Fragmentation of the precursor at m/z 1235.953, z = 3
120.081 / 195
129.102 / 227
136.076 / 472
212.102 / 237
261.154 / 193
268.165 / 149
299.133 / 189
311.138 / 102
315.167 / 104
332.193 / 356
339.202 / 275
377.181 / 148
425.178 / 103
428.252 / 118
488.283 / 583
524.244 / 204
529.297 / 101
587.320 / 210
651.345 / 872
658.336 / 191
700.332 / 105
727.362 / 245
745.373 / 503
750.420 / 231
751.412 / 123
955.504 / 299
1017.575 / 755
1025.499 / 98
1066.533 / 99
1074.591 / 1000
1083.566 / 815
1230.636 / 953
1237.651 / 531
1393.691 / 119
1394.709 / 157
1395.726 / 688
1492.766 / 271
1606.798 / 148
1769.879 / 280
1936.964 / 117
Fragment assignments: y2 at 261.154; y3 at 332.193; y5 at 488.283; y6 at 651.345; y7 at 750.420; y10 at 1017.575; y11 at 1074.591; y12 at 1237.651; y14 at 1395.726; y20 at 1936.964; b3 at 315.167; b4 at 428.252; b5 at 529.297; b6 at 658.336; b7 at 745.373; b9 at 955.504; b10 at 1083.566; b11 at 1230.636; b12 at 1393.691; b13 at 1492.766; b14 at 1606.798; b15 at 1769.879; y1-H2O at 129.102; b7-H2O at 727.362; b10-NH3 at 1066.533; b18-H2O++ at 1025.499; PN internal at 212.102; PGL internal at 268.165; PNS internal at 299.133; FY internal at 311.138; PLQ internal at 339.202; YVN internal at 377.181; PGLVYG internal at 587.320; immonium F at 120.081; immonium Y at 136.076
Candidates, best first: {"KGEITESPLQFYVNYPNSGSVSAYGPGLVYGVANK": 0.99}
Modified residues: none; Formula: C169H253N41O53; Calculated mass: 3704.8362 Da; Intensity explained: 94%; Stretches of unproven order: K1-E3, P8-L9, P16-V21, S22-A23, P26-L28, G31-V32, N34-K35

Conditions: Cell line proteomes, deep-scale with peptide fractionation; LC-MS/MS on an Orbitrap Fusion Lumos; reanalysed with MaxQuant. Proteins were digested with trypsin. Spectrometer: Orbitrap Fusion Lumos.